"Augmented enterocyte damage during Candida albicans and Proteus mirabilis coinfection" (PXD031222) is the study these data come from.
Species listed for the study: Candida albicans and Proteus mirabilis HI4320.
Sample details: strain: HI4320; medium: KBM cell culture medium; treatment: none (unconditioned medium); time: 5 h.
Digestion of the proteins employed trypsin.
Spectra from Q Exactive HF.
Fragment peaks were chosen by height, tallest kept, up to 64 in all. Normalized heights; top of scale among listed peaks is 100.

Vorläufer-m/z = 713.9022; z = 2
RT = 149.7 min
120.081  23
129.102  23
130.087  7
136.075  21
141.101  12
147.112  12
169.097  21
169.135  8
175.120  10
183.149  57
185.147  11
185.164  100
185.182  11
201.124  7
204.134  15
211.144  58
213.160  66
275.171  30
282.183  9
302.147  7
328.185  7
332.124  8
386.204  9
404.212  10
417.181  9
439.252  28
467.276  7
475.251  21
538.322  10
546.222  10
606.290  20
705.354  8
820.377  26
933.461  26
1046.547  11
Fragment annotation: 129.102 y1-H2O, 130.087 y1-NH3, 141.101 int(AP-CO), 147.112 y1, 169.097 int(AP), 183.149 int(PL-CO), 185.164 a2, 204.134 y2, 211.144 int(PL), 213.160 b2, 275.171 y3, 328.185 int(IDV), 332.124 int(MAE), 386.204 y4-H2O, 404.212 y4, 417.181 int(DVMA), 439.252 int(PLID), 475.251 y5, 538.322 int(PLIDV), 606.290 y6, 705.354 y7, 820.377 y8, 933.461 y9, 1046.547 y10
Match: LVAPLIDVMAEAGK (0.99)
Modified residues: none | Share of listed intensity explained: 83% | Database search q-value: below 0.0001 | Neutral mass: 1425.790 Da | Residues whose order the peaks leave open: L1-V2, A3-P4